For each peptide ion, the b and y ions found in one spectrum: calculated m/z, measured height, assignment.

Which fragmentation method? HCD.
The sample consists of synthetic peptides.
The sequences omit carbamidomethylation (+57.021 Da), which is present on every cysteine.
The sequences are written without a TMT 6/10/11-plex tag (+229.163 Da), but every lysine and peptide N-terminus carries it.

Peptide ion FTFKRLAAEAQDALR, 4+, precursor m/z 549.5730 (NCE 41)
175.119 627 y1
288.203 59 y2
359.240 646 y3
377.239 59 b1
380.243 98 b5+++
417.937 20 b6+++
441.616 39 b7+++
465.296 39 b8+++
474.267 176 y4
478.286 78 b2
491.810 118 b4++
508.310 176 b9+++
531.989 118 b10+++
574.675 118 b11+++
602.326 118 y5
607.018 39 y14+++
607.336 98 y11++
613.017 999 b12+++
625.355 20 b3
636.696 137 b13+++
673.363 215 y6
761.961 59 b9++
797.479 39 b10++
802.405 78 y7
873.442 59 y8
919.022 137 b12++
944.480 59 y9
954.541 20 b13++
1057.564 59 y10

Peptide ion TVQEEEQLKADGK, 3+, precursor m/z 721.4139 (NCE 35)
331.218 310 b1
376.276 100 y1
430.286 230 b2
433.297 999 y2
488.813 130 y5++
545.355 130 y6++
548.324 210 y3
558.345 160 b3
609.385 210 y7++
619.361 340 y4
673.906 180 y8++
687.387 190 b4
738.427 180 y9++
772.440 420 b9++
802.948 130 y10++
807.959 110 b10++
816.430 210 b5
865.472 809 b11++
866.978 240 y11++
893.983 40 b12++
916.512 300 y12++
945.473 220 b6
976.619 120 y5
1073.531 170 b7
1089.703 60 y6
1186.615 130 b8
1217.762 20 y7
1346.804 20 y8
1475.847 30 y9
1604.890 20 y10

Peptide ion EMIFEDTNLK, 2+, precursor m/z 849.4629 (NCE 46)
359.213 999 b1
376.276 220 y1
489.360 90 y2
490.253 719 b2
603.337 220 b3
704.450 50 y4
750.406 70 b4
819.477 10 y5
879.448 30 b5
994.475 80 b6
1095.523 10 b7